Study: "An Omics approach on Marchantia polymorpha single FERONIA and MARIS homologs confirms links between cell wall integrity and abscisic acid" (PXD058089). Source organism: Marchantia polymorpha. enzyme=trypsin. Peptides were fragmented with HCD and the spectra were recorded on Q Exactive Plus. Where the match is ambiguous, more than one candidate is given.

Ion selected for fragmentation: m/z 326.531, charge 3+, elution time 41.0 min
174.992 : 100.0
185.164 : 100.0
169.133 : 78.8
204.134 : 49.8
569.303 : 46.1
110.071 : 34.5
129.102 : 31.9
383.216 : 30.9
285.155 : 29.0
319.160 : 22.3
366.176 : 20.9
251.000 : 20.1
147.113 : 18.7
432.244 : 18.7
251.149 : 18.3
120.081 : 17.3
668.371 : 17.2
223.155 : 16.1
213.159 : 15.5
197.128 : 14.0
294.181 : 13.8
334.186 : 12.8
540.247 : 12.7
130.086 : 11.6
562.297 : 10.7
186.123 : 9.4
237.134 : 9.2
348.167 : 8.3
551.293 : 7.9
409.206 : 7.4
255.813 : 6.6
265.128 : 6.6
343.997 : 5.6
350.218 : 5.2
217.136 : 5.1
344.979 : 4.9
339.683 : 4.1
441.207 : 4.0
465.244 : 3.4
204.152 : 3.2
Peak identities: 185.164 -> a2 | 169.133 -> int VP-CO | 204.134 -> y2 | 569.303 -> y5 | 110.071 -> immonium H | 129.102 -> y1-H2O | 383.216 -> y7^2+ | 285.155 -> y5^2+ | 319.160 -> y3 | 366.176 -> int HID | 147.113 -> y1 | 432.244 -> y4 | 251.149 -> int HI | 668.371 -> y6 | 223.155 -> int HI-CO | 213.159 -> b2 | 197.128 -> int VP | 334.186 -> int PVH | 130.086 -> y1-NH3 | 562.297 -> int PVHID | 186.123 -> y2-H2O | 237.134 -> int VH | 551.293 -> y5-H2O | 255.813 -> y7^3+ | 350.218 -> int VHI | 465.244 -> int VHID
Interpretation: LVPVHIDGK
Reliability: 0.99
Alternative assignments: n/a
Modified residues: none
Share of listed intensity explained: 75%
Backbone bonds with an ion: 7 of 8
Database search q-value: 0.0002
Precursor neutral mass: 976.571 Da
Order not fixed by the main ion series: L1-V2